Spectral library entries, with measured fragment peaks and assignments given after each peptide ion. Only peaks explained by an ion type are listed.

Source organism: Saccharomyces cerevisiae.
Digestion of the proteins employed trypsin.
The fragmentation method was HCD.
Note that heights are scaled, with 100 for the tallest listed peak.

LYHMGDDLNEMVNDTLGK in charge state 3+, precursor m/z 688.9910
102.056 14 imm. E
110.072 14 imm. H
129.102 21 y1-H2O
130.087 12 y1-NH3
136.076 100 imm. Y
147.114 17 y1
201.125 7 y4-NH3 2+
204.136 6 y2
249.163 4 a2
254.152 4 TLG-H2O internal
272.165 4 TLG internal
317.222 4 y3
418.270 5 y4
647.337 13 y6
746.409 17 y7
832.333 7 b7
877.461 7 y8
1059.474 5 b9
Certainty: 90%